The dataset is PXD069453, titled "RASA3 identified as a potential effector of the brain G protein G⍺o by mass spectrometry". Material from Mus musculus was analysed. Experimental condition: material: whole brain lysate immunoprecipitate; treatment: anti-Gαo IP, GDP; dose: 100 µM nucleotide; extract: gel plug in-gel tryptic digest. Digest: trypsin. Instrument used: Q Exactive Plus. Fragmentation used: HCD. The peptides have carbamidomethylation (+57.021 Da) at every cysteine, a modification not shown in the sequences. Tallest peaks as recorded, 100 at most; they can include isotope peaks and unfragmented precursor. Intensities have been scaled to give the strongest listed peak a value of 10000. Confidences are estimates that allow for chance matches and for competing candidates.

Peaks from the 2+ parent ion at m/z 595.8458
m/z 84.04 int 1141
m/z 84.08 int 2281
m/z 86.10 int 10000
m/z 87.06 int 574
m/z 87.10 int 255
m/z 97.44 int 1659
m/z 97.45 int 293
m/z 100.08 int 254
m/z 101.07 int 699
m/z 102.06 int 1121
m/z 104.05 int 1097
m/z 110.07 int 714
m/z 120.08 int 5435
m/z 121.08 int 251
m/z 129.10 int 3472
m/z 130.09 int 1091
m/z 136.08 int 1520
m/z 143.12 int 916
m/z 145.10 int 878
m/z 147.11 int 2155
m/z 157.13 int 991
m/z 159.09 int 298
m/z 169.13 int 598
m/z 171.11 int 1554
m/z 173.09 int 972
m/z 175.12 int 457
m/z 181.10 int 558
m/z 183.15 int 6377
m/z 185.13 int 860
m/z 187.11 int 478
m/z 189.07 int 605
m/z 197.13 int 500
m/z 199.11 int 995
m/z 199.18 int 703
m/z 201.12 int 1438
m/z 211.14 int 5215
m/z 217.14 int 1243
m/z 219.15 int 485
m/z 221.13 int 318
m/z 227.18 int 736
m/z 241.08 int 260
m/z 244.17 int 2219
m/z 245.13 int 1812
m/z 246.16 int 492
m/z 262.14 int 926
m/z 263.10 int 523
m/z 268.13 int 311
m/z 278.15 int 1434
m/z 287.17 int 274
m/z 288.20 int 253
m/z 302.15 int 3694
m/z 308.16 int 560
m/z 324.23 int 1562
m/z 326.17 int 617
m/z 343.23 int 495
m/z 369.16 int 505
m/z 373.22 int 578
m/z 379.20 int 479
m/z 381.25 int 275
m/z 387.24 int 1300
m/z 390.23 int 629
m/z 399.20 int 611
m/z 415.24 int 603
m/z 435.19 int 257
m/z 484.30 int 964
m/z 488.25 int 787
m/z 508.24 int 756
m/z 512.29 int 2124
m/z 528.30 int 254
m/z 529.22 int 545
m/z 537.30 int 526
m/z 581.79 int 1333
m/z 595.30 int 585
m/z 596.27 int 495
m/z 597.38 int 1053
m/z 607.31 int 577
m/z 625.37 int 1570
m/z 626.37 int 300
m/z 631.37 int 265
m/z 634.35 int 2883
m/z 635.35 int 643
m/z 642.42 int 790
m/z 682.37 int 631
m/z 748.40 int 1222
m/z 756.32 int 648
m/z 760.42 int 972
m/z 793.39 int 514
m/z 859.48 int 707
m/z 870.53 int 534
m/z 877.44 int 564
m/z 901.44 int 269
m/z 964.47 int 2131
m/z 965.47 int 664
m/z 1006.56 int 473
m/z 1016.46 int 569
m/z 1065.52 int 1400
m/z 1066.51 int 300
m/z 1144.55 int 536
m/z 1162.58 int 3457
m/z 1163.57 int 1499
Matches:
- ATFDISLVVPK as its M+1 isotope (90%)
- ALFVETLELR (5%)
The evidence is split between these peptides.
PTMs: none | Formula: C56H92N12O16 | Bond coverage: 7 of 10 | Precursor neutral mass: 1189.677 Da (M+1 peak) | Order not fixed by the main ion series: A1-T2, S6-V8
Interpreted peaks (first sequence):
m/z 84.08: Imm-K-NH3
m/z 86.10: Imm-L/I
m/z 87.10: Imm-L/I M+1
m/z 120.08: Imm-F
m/z 121.08: Imm-F M+1
m/z 129.10: y1-H2O
m/z 130.09: y1-NH3
m/z 145.10: a2
m/z 147.11: y1
m/z 173.09: b2
m/z 244.17: y2
m/z 302.15: b3-H2O
m/z 343.23: y3
m/z 435.19: b4
m/z 642.42: y6
m/z 870.53: y8